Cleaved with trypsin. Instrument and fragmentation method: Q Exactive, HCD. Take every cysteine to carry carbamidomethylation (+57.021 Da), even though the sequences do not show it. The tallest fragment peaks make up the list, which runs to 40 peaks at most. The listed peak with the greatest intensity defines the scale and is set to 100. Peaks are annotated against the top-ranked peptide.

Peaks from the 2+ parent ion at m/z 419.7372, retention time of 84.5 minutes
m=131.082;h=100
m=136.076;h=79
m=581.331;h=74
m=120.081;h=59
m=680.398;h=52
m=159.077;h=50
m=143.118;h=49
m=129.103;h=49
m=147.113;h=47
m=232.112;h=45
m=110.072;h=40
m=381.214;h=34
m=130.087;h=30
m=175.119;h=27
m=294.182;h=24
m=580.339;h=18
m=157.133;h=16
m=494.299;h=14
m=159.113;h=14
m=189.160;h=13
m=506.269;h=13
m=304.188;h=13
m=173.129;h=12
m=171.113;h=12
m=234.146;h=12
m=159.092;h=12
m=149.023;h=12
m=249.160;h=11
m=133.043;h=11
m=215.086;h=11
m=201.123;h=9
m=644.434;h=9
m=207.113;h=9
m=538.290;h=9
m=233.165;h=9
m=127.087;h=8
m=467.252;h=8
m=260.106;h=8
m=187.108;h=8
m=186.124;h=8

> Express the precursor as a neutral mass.
837.460 Da, from (m/z − 1.00728) × 2.

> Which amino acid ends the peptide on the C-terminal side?
Lysine, i.e. K.

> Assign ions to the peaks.
y1 147.11 | y2 294.18 | y3 381.21 | y4 494.30 | y5 581.33 | y6 680.40 | b2 159.08 | y1-H2O 129.10 | y1-NH3 130.09 | a2 131.08 | int(AV-CO) 143.12 | int(VS-CO) 159.11 | int(AV) 171.11 | int(SI-CO) 173.13 | int(VS) 187.11 | int(SI) 201.12 | imm F 120.08

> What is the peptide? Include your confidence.
#1 SAVSISFK	99%

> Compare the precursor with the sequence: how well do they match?
Taking 419.7371 as the calculated m/z, the error equals +0.3 ppm.

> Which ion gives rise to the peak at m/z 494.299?
m/z 494.299 is identified as y4, representing the last 4 residues (ISFK), charge 1+.

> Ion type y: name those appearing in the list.
y1, y2, y3, y4, y5 and y6.

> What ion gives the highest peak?
That's a2 at m/z 131.082, in other words the first 2 residues (SA), charge 1+, minus CO.